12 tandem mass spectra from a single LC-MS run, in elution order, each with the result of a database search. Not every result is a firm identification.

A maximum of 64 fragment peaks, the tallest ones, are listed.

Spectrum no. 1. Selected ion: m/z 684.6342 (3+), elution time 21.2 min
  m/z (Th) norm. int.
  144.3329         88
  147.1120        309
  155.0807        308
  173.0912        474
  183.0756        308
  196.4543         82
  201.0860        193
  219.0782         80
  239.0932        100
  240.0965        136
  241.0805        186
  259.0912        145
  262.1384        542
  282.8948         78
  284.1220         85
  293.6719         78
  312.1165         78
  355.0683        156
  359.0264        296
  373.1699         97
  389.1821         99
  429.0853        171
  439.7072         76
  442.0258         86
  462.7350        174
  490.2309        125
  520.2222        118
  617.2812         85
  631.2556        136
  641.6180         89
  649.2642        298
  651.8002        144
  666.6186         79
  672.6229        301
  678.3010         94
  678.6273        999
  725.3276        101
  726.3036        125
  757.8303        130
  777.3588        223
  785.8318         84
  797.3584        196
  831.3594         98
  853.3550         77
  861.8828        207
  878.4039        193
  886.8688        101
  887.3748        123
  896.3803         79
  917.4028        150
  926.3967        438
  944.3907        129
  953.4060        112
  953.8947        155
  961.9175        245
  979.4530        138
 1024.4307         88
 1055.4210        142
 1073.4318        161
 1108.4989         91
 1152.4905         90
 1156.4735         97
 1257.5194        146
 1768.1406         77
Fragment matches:
147.1120 y1+
173.0912 a2+
183.0756 b2-H2O+
201.0860 b2+
241.0805 internal EE-H2O
259.0912 internal EE
262.1384 y2+
312.1165 b3-H2O+
373.1699 y3-H2O+
389.1821 y6++
439.7072 y7++
490.2309 y8++
520.2222 y4+
631.2556 y5-H2O+
641.6180 y16+++
649.2642 y5+
678.6273 prec-H2O+++
726.3036 b6-H2O+
757.8303 b13-H2O++
777.3588 y6+
797.3584 y13++
831.3594 b14++
861.8828 y14++
878.4039 y7+
886.8688 b15-H2O++
887.3748 b15-H2O++ isotope
917.4028 y15-H2O++
926.3967 y15++
944.3907 b8+
961.9175 y16++
979.4530 y8+
1055.4210 b9-H2O+
1073.4318 b9+
1108.4989 y9+
1156.4735 b10-H2O+
1257.5194 b11-H2O+
Sequence: EAEEERAEETTKEEEDK
Conf.: 0.99
Explained intensity: 68%
Measured neutral mass: 2050.881 Da

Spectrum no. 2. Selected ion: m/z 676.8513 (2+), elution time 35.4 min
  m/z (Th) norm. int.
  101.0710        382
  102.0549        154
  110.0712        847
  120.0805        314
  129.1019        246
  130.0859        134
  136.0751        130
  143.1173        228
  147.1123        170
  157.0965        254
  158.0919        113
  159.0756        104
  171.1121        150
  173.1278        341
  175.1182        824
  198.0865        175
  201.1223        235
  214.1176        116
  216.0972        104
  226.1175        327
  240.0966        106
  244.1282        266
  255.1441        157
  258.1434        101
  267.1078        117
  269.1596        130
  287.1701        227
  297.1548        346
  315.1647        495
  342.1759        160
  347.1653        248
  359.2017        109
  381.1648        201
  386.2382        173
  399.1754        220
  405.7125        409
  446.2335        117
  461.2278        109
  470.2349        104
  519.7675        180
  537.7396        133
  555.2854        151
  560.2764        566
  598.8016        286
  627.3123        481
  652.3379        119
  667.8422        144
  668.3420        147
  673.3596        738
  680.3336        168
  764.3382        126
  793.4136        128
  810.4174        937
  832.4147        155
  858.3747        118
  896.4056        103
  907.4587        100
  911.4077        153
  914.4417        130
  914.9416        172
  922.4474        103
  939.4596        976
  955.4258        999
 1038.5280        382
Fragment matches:
102.0549 imm(E)
110.0712 imm(H)
129.1019 a2+
143.1173 internal AV-CO
157.0965 b2+
158.0919 y1-NH3+
159.0756 internal SA
171.1121 internal AV
175.1182 y1+
198.0865 internal GSA-H2O
214.1176 internal NV
216.0972 internal GSA
226.1175 b3-H2O+
244.1282 b3+
258.1434 internal SAV
267.1078 internal EH
287.1701 a4+
297.1548 b4-H2O+
315.1647 b4+
347.1653 y3+
405.7125 y7++
446.2335 y4+
461.2278 y8-H2O++
470.2349 y8++
519.7675 y9++
555.2854 y10++
560.2764 y5+
598.8016 y11++
627.3123 y12++
652.3379 a7+
667.8422 prec-H2O++
668.3420 prec-H2O++ isotope
673.3596 y6+
680.3336 b7+
793.4136 b8+
810.4174 y7+
907.4587 b9+
939.4596 y8+
1038.5280 y9+
Sequence: VGSAVEHLNVGDR
Conf.: 0.99
Explained intensity: 69%
Measured neutral mass: 1351.688 Da

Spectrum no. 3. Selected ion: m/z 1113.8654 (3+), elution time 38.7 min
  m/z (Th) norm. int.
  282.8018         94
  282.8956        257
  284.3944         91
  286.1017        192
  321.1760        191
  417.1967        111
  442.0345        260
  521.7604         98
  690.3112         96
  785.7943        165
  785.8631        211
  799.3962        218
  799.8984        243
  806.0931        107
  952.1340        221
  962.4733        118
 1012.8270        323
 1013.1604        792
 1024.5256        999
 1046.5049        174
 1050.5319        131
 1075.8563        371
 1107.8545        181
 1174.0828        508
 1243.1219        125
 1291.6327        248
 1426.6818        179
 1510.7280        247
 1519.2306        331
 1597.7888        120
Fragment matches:
286.1017 b3-H2O+
321.1760 y3+
799.3962 y15++
799.8984 y15++ isotope
962.4733 y18++
1012.8270 y29+++
1013.1604 y29+++ isotope
1046.5049 y10+
1107.8545 prec-H2O+++
1174.0828 y22++
1426.6818 y27++
1597.7888 y15+
Sequence: DSTPSPSSPHPPQTPQTPQTPQRPAQSADSSK
Conf.: 0.60
Measured neutral mass: 3338.574 Da

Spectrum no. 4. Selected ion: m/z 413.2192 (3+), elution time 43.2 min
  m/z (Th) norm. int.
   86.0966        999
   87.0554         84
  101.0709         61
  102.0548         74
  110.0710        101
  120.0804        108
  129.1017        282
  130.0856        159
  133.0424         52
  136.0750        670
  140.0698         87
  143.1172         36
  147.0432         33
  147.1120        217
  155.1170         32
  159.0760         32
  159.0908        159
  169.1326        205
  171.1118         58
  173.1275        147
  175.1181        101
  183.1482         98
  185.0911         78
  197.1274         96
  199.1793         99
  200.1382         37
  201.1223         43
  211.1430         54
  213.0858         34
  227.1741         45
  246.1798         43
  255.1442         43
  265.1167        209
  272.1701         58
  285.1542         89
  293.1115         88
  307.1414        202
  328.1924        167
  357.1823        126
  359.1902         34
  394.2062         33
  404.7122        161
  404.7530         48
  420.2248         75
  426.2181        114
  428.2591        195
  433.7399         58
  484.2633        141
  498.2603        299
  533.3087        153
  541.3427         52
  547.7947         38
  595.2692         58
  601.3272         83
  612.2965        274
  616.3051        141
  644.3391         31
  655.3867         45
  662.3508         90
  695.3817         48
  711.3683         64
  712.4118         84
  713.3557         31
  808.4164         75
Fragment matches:
86.0966 imm(L/I)
87.0554 imm(N)
101.0709 a1+
110.0710 imm(H)
159.0908 imm(W)
213.0858 b2-NH3+
404.7122 y6++
426.2181 y3+
595.2692 y4-NH3+
612.2965 y4+
711.3683 y5+
808.4164 y6+
Sequence: QTSIPVWHRN
Conf.: 0.90
Explained intensity: 28%
Measured neutral mass: 1236.636 Da

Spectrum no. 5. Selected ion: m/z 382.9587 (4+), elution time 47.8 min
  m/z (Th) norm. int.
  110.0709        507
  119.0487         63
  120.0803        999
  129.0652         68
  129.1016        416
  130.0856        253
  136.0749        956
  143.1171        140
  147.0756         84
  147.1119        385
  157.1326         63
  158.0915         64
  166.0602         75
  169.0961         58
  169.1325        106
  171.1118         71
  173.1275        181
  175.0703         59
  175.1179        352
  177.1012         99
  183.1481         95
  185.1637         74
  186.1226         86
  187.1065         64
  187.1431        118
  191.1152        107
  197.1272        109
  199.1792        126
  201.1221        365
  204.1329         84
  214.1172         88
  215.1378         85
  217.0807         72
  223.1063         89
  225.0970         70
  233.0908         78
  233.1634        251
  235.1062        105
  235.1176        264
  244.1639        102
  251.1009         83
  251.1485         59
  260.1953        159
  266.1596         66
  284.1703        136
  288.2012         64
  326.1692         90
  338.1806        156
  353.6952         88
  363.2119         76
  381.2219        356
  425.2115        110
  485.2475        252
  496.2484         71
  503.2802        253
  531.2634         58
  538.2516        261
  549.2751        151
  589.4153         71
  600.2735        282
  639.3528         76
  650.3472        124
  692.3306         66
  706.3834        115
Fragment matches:
110.0709 imm(H)
129.1016 y1-H2O+
130.0856 y1-NH3+
147.1119 y1+
173.1275 a2+
191.1152 y3++
201.1221 b2+
266.1596 y2-H2O+
284.1703 y2+
326.1692 internal PID
338.1806 internal SLH
353.6952 y6++
363.2119 y3-H2O+
381.2219 y3+
425.2115 internal SLHS
496.2484 y4+
531.2634 y10-NH3++
706.3834 y6+
Sequence: LSLHSPTSPIDPHK
Conf.: 0.90
Explained intensity: 33%
Measured neutral mass: 1527.806 Da

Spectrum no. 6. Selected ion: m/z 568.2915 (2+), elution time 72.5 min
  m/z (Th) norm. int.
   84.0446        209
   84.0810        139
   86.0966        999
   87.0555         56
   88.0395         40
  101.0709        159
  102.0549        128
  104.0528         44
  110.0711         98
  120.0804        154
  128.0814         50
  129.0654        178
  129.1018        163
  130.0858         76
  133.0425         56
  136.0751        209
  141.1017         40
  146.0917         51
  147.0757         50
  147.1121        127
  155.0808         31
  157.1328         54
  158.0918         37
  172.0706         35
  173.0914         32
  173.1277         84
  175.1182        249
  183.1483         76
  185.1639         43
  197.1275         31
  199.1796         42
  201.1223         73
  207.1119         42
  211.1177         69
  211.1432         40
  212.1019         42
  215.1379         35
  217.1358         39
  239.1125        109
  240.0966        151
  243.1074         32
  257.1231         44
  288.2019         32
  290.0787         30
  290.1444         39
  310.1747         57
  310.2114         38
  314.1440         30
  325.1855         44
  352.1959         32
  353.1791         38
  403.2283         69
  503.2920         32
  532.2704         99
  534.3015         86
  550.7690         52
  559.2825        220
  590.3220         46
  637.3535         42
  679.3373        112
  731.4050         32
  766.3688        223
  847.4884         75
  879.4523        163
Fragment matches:
84.0446 imm(E-H2O)
86.0966 imm(L/I)
88.0395 imm(D)
101.0709 a1+
102.0549 imm(E)
120.0804 imm(F)
158.0918 y1-NH3+
173.1277 internal LS-CO
175.1182 y1+
201.1223 internal LS
239.1125 b2-H2O+
240.0966 b2-NH3+
257.1231 b2+
290.1444 y2+
352.1959 b3-H2O+
353.1791 b3-NH3+
403.2283 y3+
532.2704 y4+
559.2825 prec-H2O++
679.3373 y5+
766.3688 y6+
879.4523 y7+
Sequence: QQLSFEIDR
Conf.: 0.99
Explained intensity: 57%
Measured neutral mass: 1134.568 Da

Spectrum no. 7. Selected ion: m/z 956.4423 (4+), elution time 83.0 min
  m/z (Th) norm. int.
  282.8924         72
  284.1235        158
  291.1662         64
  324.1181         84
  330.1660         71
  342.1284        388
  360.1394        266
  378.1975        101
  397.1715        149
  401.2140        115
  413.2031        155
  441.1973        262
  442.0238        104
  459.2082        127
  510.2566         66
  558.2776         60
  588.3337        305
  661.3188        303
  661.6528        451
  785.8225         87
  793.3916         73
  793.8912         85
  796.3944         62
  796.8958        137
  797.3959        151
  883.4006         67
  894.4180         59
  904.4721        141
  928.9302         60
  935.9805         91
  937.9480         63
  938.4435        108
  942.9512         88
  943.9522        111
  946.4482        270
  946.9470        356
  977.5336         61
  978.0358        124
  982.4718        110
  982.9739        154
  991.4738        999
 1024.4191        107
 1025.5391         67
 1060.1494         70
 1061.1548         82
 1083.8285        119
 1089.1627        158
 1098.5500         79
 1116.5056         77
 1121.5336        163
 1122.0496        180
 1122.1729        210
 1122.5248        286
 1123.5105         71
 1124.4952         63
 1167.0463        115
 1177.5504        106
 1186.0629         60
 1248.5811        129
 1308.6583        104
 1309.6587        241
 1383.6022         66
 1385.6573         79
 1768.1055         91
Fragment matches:
291.1662 y3+
330.1660 internal TEV
342.1284 b3-H2O+
360.1394 b3+
378.1975 y4+
397.1715 internal PPSD
413.2031 internal PSDL
441.1973 b4-H2O+
459.2082 b4+
510.2566 internal PPSDL
558.2776 b5+
588.3337 y6+
661.3188 y20+++
661.6528 y20+++ isotope
793.3916 y16++
793.8912 y16++ isotope
894.4180 y18++
904.4721 y9+
942.9512 y19++
982.4718 y20-H2O++
982.9739 y20-H2O++ isotope
991.4738 y20++
1060.1494 y30+++
1089.1627 y31+++
1098.5500 y11+
1121.5336 y22++
1177.5504 y23-NH3++
1186.0629 y23++
1385.6573 y14+
Sequence: ETEVVSNDDSTFKEPYPPSDLSTGEGHNTTPLSGSK
Conf.: 0.90
Explained intensity: 55%
Measured neutral mass: 3821.740 Da

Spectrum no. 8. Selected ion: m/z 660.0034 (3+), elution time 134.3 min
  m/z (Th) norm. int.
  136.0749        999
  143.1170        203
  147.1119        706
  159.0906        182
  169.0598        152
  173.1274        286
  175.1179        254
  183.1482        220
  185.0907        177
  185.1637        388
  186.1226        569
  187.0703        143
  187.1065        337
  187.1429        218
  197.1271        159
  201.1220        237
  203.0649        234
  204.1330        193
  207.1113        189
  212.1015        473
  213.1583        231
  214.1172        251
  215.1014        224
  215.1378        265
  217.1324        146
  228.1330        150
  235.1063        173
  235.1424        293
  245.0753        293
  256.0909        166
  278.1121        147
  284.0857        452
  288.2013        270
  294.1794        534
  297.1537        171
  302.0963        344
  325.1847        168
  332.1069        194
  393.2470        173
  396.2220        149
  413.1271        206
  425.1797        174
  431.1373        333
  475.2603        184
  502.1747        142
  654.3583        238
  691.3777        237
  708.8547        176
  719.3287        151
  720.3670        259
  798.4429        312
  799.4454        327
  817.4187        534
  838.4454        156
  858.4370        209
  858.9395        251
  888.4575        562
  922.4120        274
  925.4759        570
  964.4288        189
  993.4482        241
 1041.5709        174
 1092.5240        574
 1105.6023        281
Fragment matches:
147.1119 y1+
186.1226 a2+
201.1220 y2-NH3+
214.1172 b2+
297.1537 b3-H2O+
396.2220 b4-H2O+
691.3777 y6+
838.4454 y7+
925.4759 y8+
Sequence: NVTVQADDPISFMQLTAK
Conf.: 0.90
Explained intensity: 17%
Measured neutral mass: 1976.988 Da

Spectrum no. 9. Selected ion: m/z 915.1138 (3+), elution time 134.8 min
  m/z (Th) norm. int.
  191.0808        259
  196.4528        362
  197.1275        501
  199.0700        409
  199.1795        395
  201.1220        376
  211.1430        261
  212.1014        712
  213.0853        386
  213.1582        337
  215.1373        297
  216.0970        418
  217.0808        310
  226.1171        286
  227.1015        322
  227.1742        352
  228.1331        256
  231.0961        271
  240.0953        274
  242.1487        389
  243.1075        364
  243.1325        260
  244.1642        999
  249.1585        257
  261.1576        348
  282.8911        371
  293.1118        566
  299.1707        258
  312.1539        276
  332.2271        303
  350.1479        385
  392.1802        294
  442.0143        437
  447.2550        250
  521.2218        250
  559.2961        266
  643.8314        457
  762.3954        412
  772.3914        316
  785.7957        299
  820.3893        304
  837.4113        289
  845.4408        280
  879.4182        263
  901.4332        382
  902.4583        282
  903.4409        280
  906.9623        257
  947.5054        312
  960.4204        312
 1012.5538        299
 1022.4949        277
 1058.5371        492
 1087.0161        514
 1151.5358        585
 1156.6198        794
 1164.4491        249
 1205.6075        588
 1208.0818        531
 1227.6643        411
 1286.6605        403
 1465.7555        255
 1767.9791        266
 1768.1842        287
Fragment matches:
201.1220 b2+
312.1539 b3-NH3+
772.3914 y13++
901.4332 y15++
1022.4949 y17++
1087.0161 y18++
1151.5358 y19++
1208.0818 y20++
Sequence: ISQLEEELEEEQANVESLNDRLR
Conf.: 0.90
Explained intensity: 14%
Measured neutral mass: 2742.320 Da

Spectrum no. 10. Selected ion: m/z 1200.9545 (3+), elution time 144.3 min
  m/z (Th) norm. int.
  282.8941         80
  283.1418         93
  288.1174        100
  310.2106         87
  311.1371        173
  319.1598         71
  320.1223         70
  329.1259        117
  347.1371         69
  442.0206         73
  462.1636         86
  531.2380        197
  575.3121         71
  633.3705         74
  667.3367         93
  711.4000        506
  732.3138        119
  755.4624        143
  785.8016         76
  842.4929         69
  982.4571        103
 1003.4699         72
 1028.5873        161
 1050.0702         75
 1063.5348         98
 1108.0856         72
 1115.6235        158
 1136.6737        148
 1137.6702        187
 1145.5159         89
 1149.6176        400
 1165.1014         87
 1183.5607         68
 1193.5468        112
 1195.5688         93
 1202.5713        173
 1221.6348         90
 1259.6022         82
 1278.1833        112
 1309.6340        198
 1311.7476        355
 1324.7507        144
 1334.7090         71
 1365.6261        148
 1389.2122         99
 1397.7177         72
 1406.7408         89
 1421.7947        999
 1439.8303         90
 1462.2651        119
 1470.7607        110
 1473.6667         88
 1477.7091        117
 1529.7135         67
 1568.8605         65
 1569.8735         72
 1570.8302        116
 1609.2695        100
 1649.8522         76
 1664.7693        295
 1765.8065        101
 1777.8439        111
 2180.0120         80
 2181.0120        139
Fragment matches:
329.1259 internal C[Carbamidomethyl]PA
575.3121 b11++
633.3705 b6+
711.4000 y14++
755.4624 y7+
842.4929 y8+
1149.6176 b11+
1309.6340 b12+
1324.7507 y13+
1421.7947 y14+
1477.7091 b14+
1568.8605 y15+
1569.8735 y15+ isotope
1765.8065 b16+
2180.0120 b20+
2181.0120 b20+ isotope
Sequence: LPLHTAPAGYQC[Carbamidomethyl]PAC[Carbamidomethyl]QGPLFPPSNLASPIADVLK
Conf.: 0.90
Explained intensity: 38%
Measured neutral mass: 3599.842 Da

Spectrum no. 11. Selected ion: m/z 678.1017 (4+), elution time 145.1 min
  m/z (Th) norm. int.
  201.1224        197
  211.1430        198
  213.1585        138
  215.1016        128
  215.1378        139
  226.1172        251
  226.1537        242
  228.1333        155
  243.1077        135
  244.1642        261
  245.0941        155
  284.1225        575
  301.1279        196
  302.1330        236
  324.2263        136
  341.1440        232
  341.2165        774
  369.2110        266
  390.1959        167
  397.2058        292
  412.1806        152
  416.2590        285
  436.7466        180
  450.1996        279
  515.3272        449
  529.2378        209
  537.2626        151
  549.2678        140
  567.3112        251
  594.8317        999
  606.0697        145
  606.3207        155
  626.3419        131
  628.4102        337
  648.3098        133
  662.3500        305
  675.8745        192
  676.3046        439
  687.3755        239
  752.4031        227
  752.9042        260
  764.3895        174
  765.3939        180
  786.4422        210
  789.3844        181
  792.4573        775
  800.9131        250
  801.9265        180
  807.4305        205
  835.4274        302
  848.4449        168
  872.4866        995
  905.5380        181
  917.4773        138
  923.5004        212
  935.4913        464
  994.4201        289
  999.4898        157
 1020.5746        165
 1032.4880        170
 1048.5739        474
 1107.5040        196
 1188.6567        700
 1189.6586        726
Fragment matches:
626.3419 y12++
675.8745 y13++
687.3755 y6+
786.4422 y7+
923.5004 y8+
Sequence: MQAERPDTM[Oxidation]LGIVSGALHVADVNLR
Conf.: 0.40
Competing matches: M[Oxidation]QAERPDTMLGIVSGALHVADVNLR (prob. 0.15)
Measured neutral mass: 2708.378 Da

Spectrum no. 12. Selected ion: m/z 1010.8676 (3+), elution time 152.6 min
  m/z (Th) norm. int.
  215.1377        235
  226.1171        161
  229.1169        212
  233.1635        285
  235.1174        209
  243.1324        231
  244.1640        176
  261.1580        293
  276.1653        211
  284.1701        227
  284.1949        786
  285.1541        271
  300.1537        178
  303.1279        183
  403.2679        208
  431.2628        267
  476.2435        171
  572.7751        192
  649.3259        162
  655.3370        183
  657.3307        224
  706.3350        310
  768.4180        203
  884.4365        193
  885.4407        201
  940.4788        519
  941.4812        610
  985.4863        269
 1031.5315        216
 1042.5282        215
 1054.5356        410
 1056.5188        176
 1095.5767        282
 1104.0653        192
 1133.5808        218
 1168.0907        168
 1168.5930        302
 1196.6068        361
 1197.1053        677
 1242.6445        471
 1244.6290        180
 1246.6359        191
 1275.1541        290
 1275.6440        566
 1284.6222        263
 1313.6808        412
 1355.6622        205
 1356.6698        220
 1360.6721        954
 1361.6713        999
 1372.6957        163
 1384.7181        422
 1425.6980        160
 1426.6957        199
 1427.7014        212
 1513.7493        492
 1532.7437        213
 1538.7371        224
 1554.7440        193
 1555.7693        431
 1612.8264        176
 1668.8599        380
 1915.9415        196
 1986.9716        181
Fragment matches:
284.1701 y2+
284.1949 b3+
300.1537 internal VEA
303.1279 internal STN
403.2679 a4+
431.2628 b4+
655.3370 y5+
657.3307 y11++
768.4180 y6+
1095.5767 y9+
1242.6445 y10+
1313.6808 y11+
1384.7181 y12+
1513.7493 y13+
1612.8264 y14+
Sequence: GLLFLETSALASTNVEAAFNNVLEEIHK
Conf.: 0.90
Explained intensity: 25%
Measured neutral mass: 3029.581 Da

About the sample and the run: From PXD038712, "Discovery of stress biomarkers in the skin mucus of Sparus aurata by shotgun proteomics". The sample material stems from Sparus aurata. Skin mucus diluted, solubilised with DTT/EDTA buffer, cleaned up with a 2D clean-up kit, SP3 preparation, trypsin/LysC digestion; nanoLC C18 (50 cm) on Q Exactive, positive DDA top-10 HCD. Recorded for this sample: material: skin mucus; treatment: hypoxia. Protease: trypsin. The spectra were recorded on Q Exactive.